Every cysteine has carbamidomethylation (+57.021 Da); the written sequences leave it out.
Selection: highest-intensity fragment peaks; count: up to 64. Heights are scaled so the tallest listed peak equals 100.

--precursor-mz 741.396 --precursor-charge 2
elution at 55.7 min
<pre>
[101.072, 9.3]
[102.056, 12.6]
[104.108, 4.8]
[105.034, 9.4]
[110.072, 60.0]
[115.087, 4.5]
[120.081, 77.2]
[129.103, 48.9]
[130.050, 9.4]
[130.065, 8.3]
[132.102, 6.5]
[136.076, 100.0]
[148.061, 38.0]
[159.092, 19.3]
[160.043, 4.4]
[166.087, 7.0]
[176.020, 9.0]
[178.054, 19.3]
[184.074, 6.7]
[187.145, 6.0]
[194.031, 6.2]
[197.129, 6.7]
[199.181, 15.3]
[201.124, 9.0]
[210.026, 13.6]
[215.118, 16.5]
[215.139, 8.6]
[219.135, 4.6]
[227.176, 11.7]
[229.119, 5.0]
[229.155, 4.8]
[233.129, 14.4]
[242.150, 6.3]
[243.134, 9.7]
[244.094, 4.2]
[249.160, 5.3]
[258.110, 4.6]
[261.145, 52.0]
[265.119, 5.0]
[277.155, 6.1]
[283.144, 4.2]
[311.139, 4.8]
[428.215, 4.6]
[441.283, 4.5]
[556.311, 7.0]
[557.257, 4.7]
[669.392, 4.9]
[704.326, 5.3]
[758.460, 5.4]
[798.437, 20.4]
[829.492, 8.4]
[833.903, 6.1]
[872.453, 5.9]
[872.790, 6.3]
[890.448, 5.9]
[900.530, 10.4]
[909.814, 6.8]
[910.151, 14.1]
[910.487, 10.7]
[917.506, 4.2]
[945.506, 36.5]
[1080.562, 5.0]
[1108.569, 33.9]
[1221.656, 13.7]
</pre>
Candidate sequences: {"KIAGADIEFYLLE": "fairly high"}
Calculated monoisotopic mass: 1480.7813 Da
Share of listed intensity explained: 55%
Peak annotations: y1 148.061, y2 261.145, b5 441.283, b6 556.311, b7 669.392, b8 798.437, b9 945.506, b10 1108.569, b11 1221.656, y1-18 130.050, y2-18 243.134, a9 917.506, int. LL-28 199.181, int. DI-28 201.124, int. LL 227.176, int. DI 229.119, int. IAG 242.150, int. GAD 244.094, int. YL-28 249.160, int. YL 277.155, int. FY-28 283.144, int. FY 311.139, E immonium 102.056, F immonium 120.081, Y immonium 136.076

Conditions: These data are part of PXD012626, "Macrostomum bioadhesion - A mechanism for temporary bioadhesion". The sample derives from Macrostomum lignano. Experimental condition: strain: DV1; material: tail tissue; extract: deglycosylated. The proteins had been digested by Lys-N. MS2 spectra: HCD, acquired on Q Exactive.